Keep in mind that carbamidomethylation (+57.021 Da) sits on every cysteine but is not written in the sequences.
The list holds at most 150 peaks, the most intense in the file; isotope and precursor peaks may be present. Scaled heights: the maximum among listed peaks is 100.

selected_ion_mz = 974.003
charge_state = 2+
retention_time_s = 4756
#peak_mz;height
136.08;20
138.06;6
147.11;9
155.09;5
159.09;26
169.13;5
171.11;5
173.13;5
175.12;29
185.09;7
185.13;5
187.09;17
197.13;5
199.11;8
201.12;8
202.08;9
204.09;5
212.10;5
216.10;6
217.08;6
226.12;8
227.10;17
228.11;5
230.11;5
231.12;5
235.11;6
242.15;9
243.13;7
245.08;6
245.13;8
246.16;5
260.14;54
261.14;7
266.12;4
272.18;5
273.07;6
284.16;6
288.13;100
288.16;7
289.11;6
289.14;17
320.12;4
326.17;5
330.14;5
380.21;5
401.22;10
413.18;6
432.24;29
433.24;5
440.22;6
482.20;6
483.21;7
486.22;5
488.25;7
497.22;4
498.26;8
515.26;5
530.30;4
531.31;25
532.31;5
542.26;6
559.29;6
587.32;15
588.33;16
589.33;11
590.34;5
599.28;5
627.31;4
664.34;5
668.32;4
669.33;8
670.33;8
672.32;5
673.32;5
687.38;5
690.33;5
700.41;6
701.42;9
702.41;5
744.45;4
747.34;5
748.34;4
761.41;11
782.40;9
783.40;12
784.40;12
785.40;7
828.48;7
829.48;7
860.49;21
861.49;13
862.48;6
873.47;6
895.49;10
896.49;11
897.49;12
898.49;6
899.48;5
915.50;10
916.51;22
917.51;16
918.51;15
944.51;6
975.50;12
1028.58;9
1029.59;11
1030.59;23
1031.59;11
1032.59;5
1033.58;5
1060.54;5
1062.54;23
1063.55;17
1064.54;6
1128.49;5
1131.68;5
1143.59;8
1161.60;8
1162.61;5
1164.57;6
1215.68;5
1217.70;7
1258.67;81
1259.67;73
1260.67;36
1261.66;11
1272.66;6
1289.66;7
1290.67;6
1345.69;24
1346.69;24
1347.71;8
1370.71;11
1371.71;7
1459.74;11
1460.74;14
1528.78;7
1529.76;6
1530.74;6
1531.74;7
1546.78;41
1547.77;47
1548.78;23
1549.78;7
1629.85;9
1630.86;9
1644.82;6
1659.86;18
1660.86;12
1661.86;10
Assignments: 175.12: y1, 246.16: y2, 432.24: y3, 531.31: y4, 761.41: y6, 860.49: y7, 1062.54: y9, 1161.60: y10, 1258.67: y11, 1345.69: y12, 1459.74: y13, 1546.78: y14, 1659.86: y15, 288.13: b2, 401.22: b3, 488.25: b4, 1143.59: y10-18, 664.34: y12-18(2+), 1528.78: y14-18, 1529.76: y14-17, 260.14: a2, 169.13: int. PV-28, 173.13: int. IS-28, 185.09: int. SP, 197.13: int. PV, 201.12: int. IS, 202.08: int. SN, 231.12: int. VM, 284.16: int. SPV, 498.26: int. PVSDV, 159.09: imm W, 261.14: a2 13C, 289.14: b2 13C, 433.24: y3 13C, 532.31: y4 13C, 861.49: y7 13C, 862.48: y7 13C2, 1063.55: y9 13C, 1064.54: y9 13C2, 1259.67: y11 13C, 1260.67: y11 13C2, 1346.69: y12 13C, 1460.74: y13 13C, 1547.77: y14 13C, 1548.78: y14 13C2, 1549.78: y14 13C3, 1660.86: y15 13C, 1661.86: y15 13C2
What it could be:
- TWISNSPVSDVMVVWAR, 90%
Mods: none; Bonds covered: 13 of 16; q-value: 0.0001; Residues whose order the peaks leave open: T1-W2, S9-D10, M12-V13

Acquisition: Peptides were generated by digestion with trypsin. Ions fragmented via HCD.